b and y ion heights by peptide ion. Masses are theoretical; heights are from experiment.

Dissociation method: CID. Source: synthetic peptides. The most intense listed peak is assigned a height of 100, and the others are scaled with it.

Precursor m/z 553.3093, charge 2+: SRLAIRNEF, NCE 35
166.086 8 y(1)
244.140 18 b(2)
271.176 1 b(5)(2+)
283.140 1 y(4)(2+)
295.129 4 y(2)
349.227 30 b(6)(2+)
357.224 11 b(3)
375.201 3 y(6)(2+)
406.248 39 b(7)(2+)
409.172 2 y(3)
428.262 10 b(4)
470.770 100 b(8)(2+)
509.793 10 y(8)(2+)
541.346 29 b(5)
565.273 11 y(4)
678.357 15 y(5)
697.447 8 b(6)
749.394 27 y(6)
811.490 3 b(7)
862.478 57 y(7)
940.532 10 b(8)

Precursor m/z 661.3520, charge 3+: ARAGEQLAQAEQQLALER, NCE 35
228.146 1 b(2)
299.183 1 b(3)
301.187 1 y(5)(2+)
304.162 22 y(2)
307.156 1 b(6)(2+)
356.204 3 b(4)
363.698 3 b(7)(2+)
365.216 1 y(6)(2+)
399.217 14 b(8)(2+)
417.246 51 y(3)
429.246 4 y(7)(2+)
463.246 22 b(9)(2+)
485.247 6 b(5)
488.283 48 y(4)
493.767 1 y(8)(2+)
498.765 29 b(10)(2+)
529.285 9 y(9)(2+)
563.286 28 b(11)(2+)
593.315 6 y(10)(2+)
601.367 23 y(5)
613.305 5 b(6)
627.315 25 b(12)(2+)
685.375 1 y(12)(2+)
691.345 37 b(13)(2+)
726.389 10 b(7)
729.425 18 y(6)
747.887 86 b(14)(2+)
749.405 7 y(13)(2+)
783.405 100 b(15)(2+)
797.426 9 b(8)
839.947 67 b(16)(2+)
842.437 1 y(15)(2+)
857.484 21 y(7)
877.955 2 y(16)(2+)
904.469 59 b(17)(2+)
925.485 10 b(9)
986.527 13 y(8)
996.522 5 b(10)
1057.564 14 y(9)
1125.565 3 b(11)
1185.622 5 y(10)
1253.623 2 b(12)
1256.659 1 y(11)
1381.682 1 b(13)

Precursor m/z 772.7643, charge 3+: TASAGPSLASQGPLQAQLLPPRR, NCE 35
260.124 1 b(3)
263.166 6 y(4)(2+)
319.708 1 y(5)(2+)
331.161 1 b(4)
331.220 1 y(2)
376.250 1 y(6)(2+)
388.183 4 b(5)
428.273 1 y(3)
440.280 1 y(7)(2+)
475.798 1 y(8)(2+)
485.235 1 b(6)
525.326 2 y(4)
539.828 1 y(9)(2+)
572.267 1 b(7)
596.370 1 y(10)(2+)
638.410 1 y(5)
644.896 6 y(11)(2+)
673.407 21 y(12)(2+)
685.352 3 b(8)
737.436 7 y(13)(2+)
751.494 2 y(6)
756.389 5 b(9)
780.952 17 y(14)(2+)
816.471 46 y(15)(2+)
843.421 1 b(10)
873.013 10 y(16)(2+)
879.552 1 y(7)
916.529 5 y(17)(2+)
950.589 5 y(8)
965.055 100 y(18)(2+)
971.479 2 b(11)
993.566 83 y(19)(2+)
1028.501 1 b(12)
1029.084 31 y(20)(2+)
1071.587 1 b(22)(2+)
1072.600 44 y(21)(2+)
1078.648 1 y(9)
1108.119 1 y(22)(2+)
1238.638 1 b(14)
1288.785 1 y(11)
1366.696 1 b(15)
1678.876 1 b(18)
1791.960 1 b(19)